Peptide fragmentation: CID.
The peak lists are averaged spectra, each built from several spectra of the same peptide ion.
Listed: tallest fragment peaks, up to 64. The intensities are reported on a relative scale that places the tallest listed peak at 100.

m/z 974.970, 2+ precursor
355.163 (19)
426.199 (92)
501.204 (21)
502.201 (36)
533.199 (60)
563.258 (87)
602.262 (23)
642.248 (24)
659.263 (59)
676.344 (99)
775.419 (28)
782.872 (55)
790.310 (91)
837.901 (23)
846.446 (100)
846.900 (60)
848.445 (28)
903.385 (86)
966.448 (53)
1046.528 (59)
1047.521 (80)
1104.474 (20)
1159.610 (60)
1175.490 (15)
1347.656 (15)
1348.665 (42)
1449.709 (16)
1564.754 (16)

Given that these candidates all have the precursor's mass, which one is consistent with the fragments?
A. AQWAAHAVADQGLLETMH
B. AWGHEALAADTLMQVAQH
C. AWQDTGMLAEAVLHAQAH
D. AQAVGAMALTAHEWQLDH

C, peptide AWQDTGMLAEAVLHAQAH. Matched b and y fragment ions: 0 for A, 1 for B, 14 for C and 0 for D.

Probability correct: 0.99
What each peak is:
m/z 846.446: y(8)
m/z 676.344: y(6)
m/z 426.199: y(4)
m/z 790.310: b(7)
m/z 563.258: y(5)
m/z 903.385: b(8)
m/z 1159.610: y(11)
m/z 659.263: b(6)
m/z 1046.528: y(10)
m/z 966.448: precursor-NH3++
m/z 775.419: y(7)
m/z 642.248: b(6)-NH3
m/z 602.262: b(5)
m/z 837.901: y(16)-NH3++
m/z 501.204: b(4)
m/z 355.163: y(3)
m/z 1347.656: y(13)